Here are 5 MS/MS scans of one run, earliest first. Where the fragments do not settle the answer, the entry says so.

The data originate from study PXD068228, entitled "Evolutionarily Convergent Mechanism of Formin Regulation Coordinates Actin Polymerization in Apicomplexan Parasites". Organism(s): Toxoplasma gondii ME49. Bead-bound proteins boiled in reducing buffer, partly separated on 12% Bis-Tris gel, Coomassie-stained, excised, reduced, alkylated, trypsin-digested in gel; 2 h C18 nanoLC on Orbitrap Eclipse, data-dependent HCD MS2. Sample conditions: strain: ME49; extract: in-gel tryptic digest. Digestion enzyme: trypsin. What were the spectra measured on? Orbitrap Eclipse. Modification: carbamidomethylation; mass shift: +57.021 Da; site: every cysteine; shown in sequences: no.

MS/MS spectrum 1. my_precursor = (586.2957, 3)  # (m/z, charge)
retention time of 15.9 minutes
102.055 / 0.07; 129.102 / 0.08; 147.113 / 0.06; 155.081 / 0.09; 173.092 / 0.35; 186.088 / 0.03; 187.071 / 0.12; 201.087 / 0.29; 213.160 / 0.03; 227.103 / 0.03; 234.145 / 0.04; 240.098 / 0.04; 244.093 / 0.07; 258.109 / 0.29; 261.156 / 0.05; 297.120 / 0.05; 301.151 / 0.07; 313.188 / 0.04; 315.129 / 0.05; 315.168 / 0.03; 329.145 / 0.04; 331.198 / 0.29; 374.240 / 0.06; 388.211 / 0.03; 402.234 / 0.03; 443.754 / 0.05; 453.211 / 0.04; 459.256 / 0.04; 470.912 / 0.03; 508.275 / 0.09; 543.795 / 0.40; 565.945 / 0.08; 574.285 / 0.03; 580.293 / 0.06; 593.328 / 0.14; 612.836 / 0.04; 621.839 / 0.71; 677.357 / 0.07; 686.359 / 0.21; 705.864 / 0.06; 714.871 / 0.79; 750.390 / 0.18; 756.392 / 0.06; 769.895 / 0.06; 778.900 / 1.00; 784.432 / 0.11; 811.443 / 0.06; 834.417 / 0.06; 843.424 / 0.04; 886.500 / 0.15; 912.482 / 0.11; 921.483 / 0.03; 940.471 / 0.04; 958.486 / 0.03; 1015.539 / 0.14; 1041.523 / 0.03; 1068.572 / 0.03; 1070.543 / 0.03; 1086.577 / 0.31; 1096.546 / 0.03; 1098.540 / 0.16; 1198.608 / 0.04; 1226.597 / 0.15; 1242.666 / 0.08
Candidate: AEGAGEGVAEGAK(me3)EGAPSK (prob. 85%)
Mods: trimethylation on K13
Formula: C73H121N21O29
Calculated monoisotopic mass: 1755.8639 Da
Cleavages seen: 15 of 18
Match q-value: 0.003
Protein: Proteophosphoglycan ppg4, related (TGME49_224540, S8F0G0)
Marked peaks:
102.055 / 0.07 imm(E); 129.102 / 0.08 y1-H2O; 147.113 / 0.06 y1; 155.081 / 0.09 n/a; 173.092 / 0.35 a2; 186.088 / 0.03 int. GAG; 187.071 / 0.12 int. EG; 201.087 / 0.29 b2; 213.160 / 0.03 n/a; 227.103 / 0.03 n/a; 234.145 / 0.04 y2; 240.098 / 0.04 b3-H2O; 244.093 / 0.07 int. GEG; 258.109 / 0.29 b3; 261.156 / 0.05 n/a; 297.120 / 0.05 n/a; 301.151 / 0.07 a4; 313.188 / 0.04 y3-H2O; 315.129 / 0.05 int. EGAG; 315.168 / 0.03 n/a; 329.145 / 0.04 b4; 331.198 / 0.29 y3; 374.240 / 0.06 n/a; 388.211 / 0.03 n/a; 402.234 / 0.03 y4; 443.754 / 0.05 y9++; 453.211 / 0.04 n/a; 459.256 / 0.04 y5; 470.912 / 0.03 n/a; 508.275 / 0.09 y10++; 543.795 / 0.40 y11++; 565.945 / 0.08 n/a; 574.285 / 0.03 n/a; 580.293 / 0.06 parent-H2O+++; 593.328 / 0.14 y12++; 612.836 / 0.04 y13-H2O++; 621.839 / 0.71 y13++; 677.357 / 0.07 y14-H2O++; 686.359 / 0.21 y14++; 705.864 / 0.06 y15-H2O++; 714.871 / 0.79 y15++; 750.390 / 0.18 y16++; 756.392 / 0.06 n/a; 769.895 / 0.06 y17-H2O++; 778.900 / 1.00 y17++; 784.432 / 0.11 n/a; 811.443 / 0.06 n/a; 834.417 / 0.06 y18-H2O++; 843.424 / 0.04 y18++; 886.500 / 0.15 y9; 912.482 / 0.11 n/a; 921.483 / 0.03 n/a; 940.471 / 0.04 n/a; 958.486 / 0.03 n/a; 1015.539 / 0.14 y10; 1041.523 / 0.03 n/a; 1068.572 / 0.03 y11-H2O; 1070.543 / 0.03 n/a; 1086.577 / 0.31 y11; 1096.546 / 0.03 n/a; 1098.540 / 0.16 n/a; 1198.608 / 0.04 n/a; 1226.597 / 0.15 n/a; 1242.666 / 0.08 y13

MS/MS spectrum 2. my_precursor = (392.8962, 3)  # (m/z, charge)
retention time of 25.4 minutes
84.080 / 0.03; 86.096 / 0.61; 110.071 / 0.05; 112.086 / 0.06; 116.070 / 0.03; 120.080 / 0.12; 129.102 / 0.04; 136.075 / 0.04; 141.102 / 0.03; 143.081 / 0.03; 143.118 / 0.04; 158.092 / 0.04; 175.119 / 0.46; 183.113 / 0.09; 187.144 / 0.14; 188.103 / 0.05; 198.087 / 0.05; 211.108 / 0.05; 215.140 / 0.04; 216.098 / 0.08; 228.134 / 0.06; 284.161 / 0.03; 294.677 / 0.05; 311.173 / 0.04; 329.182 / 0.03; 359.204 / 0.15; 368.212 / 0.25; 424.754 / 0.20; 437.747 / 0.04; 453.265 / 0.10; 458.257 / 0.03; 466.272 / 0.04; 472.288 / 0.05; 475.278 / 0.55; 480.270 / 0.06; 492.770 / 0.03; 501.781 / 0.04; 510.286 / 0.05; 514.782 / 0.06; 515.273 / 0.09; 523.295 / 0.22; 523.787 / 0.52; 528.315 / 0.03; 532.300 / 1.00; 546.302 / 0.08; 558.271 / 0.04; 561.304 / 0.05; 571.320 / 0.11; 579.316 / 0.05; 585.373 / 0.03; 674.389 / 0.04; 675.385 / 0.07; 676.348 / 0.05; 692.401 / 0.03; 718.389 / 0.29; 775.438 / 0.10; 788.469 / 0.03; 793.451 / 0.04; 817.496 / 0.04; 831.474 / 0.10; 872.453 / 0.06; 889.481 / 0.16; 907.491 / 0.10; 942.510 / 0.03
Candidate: INTLFQK(me3)DR (prob. 80%)
Marked peaks:
84.080 / 0.03 n/a; 86.096 / 0.61 imm(L/I); 110.071 / 0.05 n/a; 112.086 / 0.06 imm(R-NH3); 116.070 / 0.03 n/a; 120.080 / 0.12 imm(F); 129.102 / 0.04 n/a; 136.075 / 0.04 n/a; 141.102 / 0.03 n/a; 143.081 / 0.03 n/a; 143.118 / 0.04 n/a; 158.092 / 0.04 y1-NH3; 175.119 / 0.46 y1; 183.113 / 0.09 n/a; 187.144 / 0.14 int. TL-CO; 188.103 / 0.05 int. NT-CO; 198.087 / 0.05 int. NT-H2O; 211.108 / 0.05 b2-NH3; 215.140 / 0.04 int. TL; 216.098 / 0.08 int. NT; 228.134 / 0.06 b2; 284.161 / 0.03 n/a; 294.677 / 0.05 y4++; 311.173 / 0.04 b3-H2O; 329.182 / 0.03 b3; 359.204 / 0.15 y5-H2O++; 368.212 / 0.25 y5++; 424.754 / 0.20 y6++; 437.747 / 0.04 n/a; 453.265 / 0.10 n/a; 458.257 / 0.03 n/a; 466.272 / 0.04 y7-H2O++; 472.288 / 0.05 n/a; 475.278 / 0.55 y7++; 480.270 / 0.06 n/a; 492.770 / 0.03 n/a; 501.781 / 0.04 b8++; 510.286 / 0.05 n/a; 514.782 / 0.06 n/a; 515.273 / 0.09 n/a; 523.295 / 0.22 y8-H2O++; 523.787 / 0.52 y8-NH3++; 528.315 / 0.03 n/a; 532.300 / 1.00 y8++; 546.302 / 0.08 n/a; 558.271 / 0.04 n/a; 561.304 / 0.05 int. FQK(me3)D; 571.320 / 0.11 b5-H2O; 579.316 / 0.05 n/a; 585.373 / 0.03 n/a; 674.389 / 0.04 n/a; 675.385 / 0.07 n/a; 676.348 / 0.05 n/a; 692.401 / 0.03 n/a; 718.389 / 0.29 y5-NH3; 775.438 / 0.10 n/a; 788.469 / 0.03 n/a; 793.451 / 0.04 n/a; 817.496 / 0.04 n/a; 831.474 / 0.10 y6-NH3; 872.453 / 0.06 n/a; 889.481 / 0.16 n/a; 907.491 / 0.10 n/a; 942.510 / 0.03 n/a

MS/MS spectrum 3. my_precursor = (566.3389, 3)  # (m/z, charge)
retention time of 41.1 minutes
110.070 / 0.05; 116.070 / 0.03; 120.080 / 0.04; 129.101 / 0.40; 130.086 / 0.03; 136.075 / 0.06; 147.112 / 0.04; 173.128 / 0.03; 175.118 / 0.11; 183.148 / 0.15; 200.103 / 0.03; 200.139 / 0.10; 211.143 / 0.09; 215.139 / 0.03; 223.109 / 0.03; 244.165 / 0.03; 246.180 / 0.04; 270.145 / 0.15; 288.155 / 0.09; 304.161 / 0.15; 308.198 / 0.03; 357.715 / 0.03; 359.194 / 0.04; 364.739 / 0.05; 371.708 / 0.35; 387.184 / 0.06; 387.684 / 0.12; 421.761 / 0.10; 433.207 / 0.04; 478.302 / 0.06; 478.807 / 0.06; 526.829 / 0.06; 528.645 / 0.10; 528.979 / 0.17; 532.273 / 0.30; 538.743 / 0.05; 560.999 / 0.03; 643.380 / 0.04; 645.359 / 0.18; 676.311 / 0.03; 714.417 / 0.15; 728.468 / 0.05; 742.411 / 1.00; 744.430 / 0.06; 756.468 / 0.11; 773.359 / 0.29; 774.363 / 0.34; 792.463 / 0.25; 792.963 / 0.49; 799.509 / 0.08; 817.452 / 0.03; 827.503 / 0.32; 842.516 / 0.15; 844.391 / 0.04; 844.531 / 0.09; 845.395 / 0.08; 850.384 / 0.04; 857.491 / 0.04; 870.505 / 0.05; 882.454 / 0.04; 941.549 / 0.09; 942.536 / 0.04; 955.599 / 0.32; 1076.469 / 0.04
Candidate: IPEK(me3)FVAKPIVEER (prob. 85%)
Mods: trimethylation on K4
Formula: C80H133N19O21
Calculated monoisotopic mass: 1695.9923 Da
Cleavages seen: 10 of 13
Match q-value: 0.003
Protein: Alveolin domain containing intermediate filament IMC3 (ALV3, A0A125YIN2)
Marked peaks:
110.070 / 0.05 n/a; 116.070 / 0.03 n/a; 120.080 / 0.04 imm(F); 129.101 / 0.40 n/a; 130.086 / 0.03 n/a; 136.075 / 0.06 n/a; 147.112 / 0.04 n/a; 173.128 / 0.03 n/a; 175.118 / 0.11 y1; 183.148 / 0.15 a2; 200.103 / 0.03 n/a; 200.139 / 0.10 int. AK; 211.143 / 0.09 b2; 215.139 / 0.03 n/a; 223.109 / 0.03 n/a; 244.165 / 0.03 n/a; 246.180 / 0.04 n/a; 270.145 / 0.15 n/a; 288.155 / 0.09 n/a; 304.161 / 0.15 y2; 308.198 / 0.03 n/a; 357.715 / 0.03 n/a; 359.194 / 0.04 n/a; 364.739 / 0.05 n/a; 371.708 / 0.35 y6++; 387.184 / 0.06 n/a; 387.684 / 0.12 n/a; 421.761 / 0.10 n/a; 433.207 / 0.04 y3; 478.302 / 0.06 b8++; 478.807 / 0.06 b8++ 13C; 526.829 / 0.06 b9++; 528.645 / 0.10 y13+++; 528.979 / 0.17 y13+++ 13C; 532.273 / 0.30 y4; 538.743 / 0.05 n/a; 560.999 / 0.03 n/a; 643.380 / 0.04 int. PEK(me3)FV; 645.359 / 0.18 y5; 676.311 / 0.03 n/a; 714.417 / 0.15 int. PEK(me3)FVA; 728.468 / 0.05 a6; 742.411 / 1.00 y6; 744.430 / 0.06 n/a; 756.468 / 0.11 b6; 773.359 / 0.29 n/a; 774.363 / 0.34 n/a; 792.463 / 0.25 y13++; 792.963 / 0.49 n/a; 799.509 / 0.08 a7; 817.452 / 0.03 n/a; 827.503 / 0.32 b7; 842.516 / 0.15 n/a; 844.391 / 0.04 n/a; 844.531 / 0.09 n/a; 845.395 / 0.08 n/a; 850.384 / 0.04 n/a; 857.491 / 0.04 n/a; 870.505 / 0.05 y7; 882.454 / 0.04 n/a; 941.549 / 0.09 y8; 942.536 / 0.04 n/a; 955.599 / 0.32 b8; 1076.469 / 0.04 n/a

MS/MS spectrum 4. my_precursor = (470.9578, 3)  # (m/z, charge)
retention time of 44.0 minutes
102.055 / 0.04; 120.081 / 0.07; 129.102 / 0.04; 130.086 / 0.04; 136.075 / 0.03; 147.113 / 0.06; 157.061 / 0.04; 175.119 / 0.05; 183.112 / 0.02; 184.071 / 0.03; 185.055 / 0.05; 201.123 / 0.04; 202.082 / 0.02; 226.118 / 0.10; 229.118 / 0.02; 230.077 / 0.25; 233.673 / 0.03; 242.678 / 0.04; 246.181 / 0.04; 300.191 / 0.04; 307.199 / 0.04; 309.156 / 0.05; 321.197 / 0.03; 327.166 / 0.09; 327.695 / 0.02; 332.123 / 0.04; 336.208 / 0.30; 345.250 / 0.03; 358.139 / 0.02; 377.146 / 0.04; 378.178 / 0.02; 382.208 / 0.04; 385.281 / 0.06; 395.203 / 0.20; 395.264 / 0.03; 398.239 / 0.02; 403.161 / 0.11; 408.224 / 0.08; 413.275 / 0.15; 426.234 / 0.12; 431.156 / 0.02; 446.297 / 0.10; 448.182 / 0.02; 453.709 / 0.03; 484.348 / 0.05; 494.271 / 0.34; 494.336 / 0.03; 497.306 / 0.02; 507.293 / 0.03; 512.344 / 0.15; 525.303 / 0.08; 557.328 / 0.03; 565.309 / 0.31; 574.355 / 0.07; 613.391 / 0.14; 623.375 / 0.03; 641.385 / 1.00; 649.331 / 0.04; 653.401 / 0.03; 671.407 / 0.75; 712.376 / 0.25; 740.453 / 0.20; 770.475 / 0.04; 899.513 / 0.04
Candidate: EK(me3)IVEVPQTVVK (prob. 90%)
Mods: trimethylation on K2
Formula: C65H115N15O19
Calculated monoisotopic mass: 1409.8494 Da
Cleavages seen: 10 of 11
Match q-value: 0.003
Protein: Alveolin domain containing intermediate filament IMC3 (ALV3, A0A125YIN2)
Marked peaks:
102.055 / 0.04 a1; 120.081 / 0.07 n/a; 129.102 / 0.04 y1-H2O; 130.086 / 0.04 y1-NH3; 136.075 / 0.03 n/a; 147.113 / 0.06 y1; 157.061 / 0.04 n/a; 175.119 / 0.05 n/a; 183.112 / 0.02 int. TV-H2O; 184.071 / 0.03 n/a; 185.055 / 0.05 n/a; 201.123 / 0.04 int. TV; 202.082 / 0.02 n/a; 226.118 / 0.10 int. PQ; 229.118 / 0.02 int. VE; 230.077 / 0.25 n/a; 233.673 / 0.03 n/a; 242.678 / 0.04 n/a; 246.181 / 0.04 y2; 300.191 / 0.04 b2; 307.199 / 0.04 n/a; 309.156 / 0.05 int. PQT-H2O; 321.197 / 0.03 b5++; 327.166 / 0.09 int. PQT; 327.695 / 0.02 y6-NH3++; 332.123 / 0.04 n/a; 336.208 / 0.30 y6++; 345.250 / 0.03 y3; 358.139 / 0.02 n/a; 377.146 / 0.04 n/a; 378.178 / 0.02 n/a; 382.208 / 0.04 n/a; 385.281 / 0.06 a3; 395.203 / 0.20 n/a; 395.264 / 0.03 b3-H2O; 398.239 / 0.02 n/a; 403.161 / 0.11 n/a; 408.224 / 0.08 n/a; 413.275 / 0.15 b3; 426.234 / 0.12 int. VPQT; 431.156 / 0.02 n/a; 446.297 / 0.10 y4; 448.182 / 0.02 n/a; 453.709 / 0.03 n/a; 484.348 / 0.05 a4; 494.271 / 0.34 n/a; 494.336 / 0.03 b4-H2O; 497.306 / 0.02 n/a; 507.293 / 0.03 n/a; 512.344 / 0.15 b4; 525.303 / 0.08 int. PQTVV; 557.328 / 0.03 y5-NH3; 565.309 / 0.31 n/a; 574.355 / 0.07 y5; 613.391 / 0.14 a5; 623.375 / 0.03 b5-H2O; 641.385 / 1.00 b5; 649.331 / 0.04 n/a; 653.401 / 0.03 y6-H2O; 671.407 / 0.75 y6; 712.376 / 0.25 n/a; 740.453 / 0.20 b6; 770.475 / 0.04 y7; 899.513 / 0.04 y8

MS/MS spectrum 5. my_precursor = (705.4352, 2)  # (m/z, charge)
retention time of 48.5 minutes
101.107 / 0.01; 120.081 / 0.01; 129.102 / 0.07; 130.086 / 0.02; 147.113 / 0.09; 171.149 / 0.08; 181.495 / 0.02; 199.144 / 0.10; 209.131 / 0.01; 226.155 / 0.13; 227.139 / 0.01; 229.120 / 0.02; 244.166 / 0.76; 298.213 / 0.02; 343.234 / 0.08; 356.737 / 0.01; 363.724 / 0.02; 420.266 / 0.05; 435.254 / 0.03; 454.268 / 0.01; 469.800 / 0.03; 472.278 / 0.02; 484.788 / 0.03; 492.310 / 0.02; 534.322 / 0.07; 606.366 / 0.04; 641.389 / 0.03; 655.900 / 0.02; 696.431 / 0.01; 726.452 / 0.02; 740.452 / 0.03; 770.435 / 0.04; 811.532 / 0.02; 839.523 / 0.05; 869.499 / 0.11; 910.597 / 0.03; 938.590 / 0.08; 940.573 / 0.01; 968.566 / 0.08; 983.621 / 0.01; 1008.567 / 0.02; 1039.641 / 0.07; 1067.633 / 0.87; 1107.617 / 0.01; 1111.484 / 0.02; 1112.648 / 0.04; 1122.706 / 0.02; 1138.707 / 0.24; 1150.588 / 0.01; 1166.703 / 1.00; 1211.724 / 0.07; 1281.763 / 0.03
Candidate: VVVEEK(me3)IVEVPK (prob. 85%)
Mods: trimethylation on K6
Formula: C66H116N14O19
Calculated monoisotopic mass: 1408.8541 Da
Cleavages seen: 10 of 11
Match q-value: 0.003
Protein: Alveolin domain containing intermediate filament IMC1 (ALV1, A0A125YFV7)
Marked peaks:
101.107 / 0.01 imm(K); 120.081 / 0.01 n/a; 129.102 / 0.07 y1-H2O; 130.086 / 0.02 y1-NH3; 147.113 / 0.09 y1; 171.149 / 0.08 a2; 181.495 / 0.02 n/a; 199.144 / 0.10 b2; 209.131 / 0.01 n/a; 226.155 / 0.13 y2-H2O; 227.139 / 0.01 y2-NH3; 229.120 / 0.02 int. VE; 244.166 / 0.76 y2; 298.213 / 0.02 b3; 343.234 / 0.08 y3; 356.737 / 0.01 n/a; 363.724 / 0.02 b6++; 420.266 / 0.05 b7++; 435.254 / 0.03 n/a; 454.268 / 0.01 y4-H2O; 469.800 / 0.03 b8++; 472.278 / 0.02 y4; 484.788 / 0.03 n/a; 492.310 / 0.02 y8++; 534.322 / 0.07 b9++; 606.366 / 0.04 y10++; 641.389 / 0.03 n/a; 655.900 / 0.02 y11++; 696.431 / 0.01 parent-H2O++; 726.452 / 0.02 n/a; 740.452 / 0.03 n/a; 770.435 / 0.04 n/a; 811.532 / 0.02 a7; 839.523 / 0.05 b7; 869.499 / 0.11 n/a; 910.597 / 0.03 a8; 938.590 / 0.08 b8; 940.573 / 0.01 n/a; 968.566 / 0.08 n/a; 983.621 / 0.01 y8; 1008.567 / 0.02 n/a; 1039.641 / 0.07 a9; 1067.633 / 0.87 b9; 1107.617 / 0.01 n/a; 1111.484 / 0.02 n/a; 1112.648 / 0.04 y9; 1122.706 / 0.02 n/a; 1138.707 / 0.24 a10; 1150.588 / 0.01 n/a; 1166.703 / 1.00 b10; 1211.724 / 0.07 y10; 1281.763 / 0.03 n/a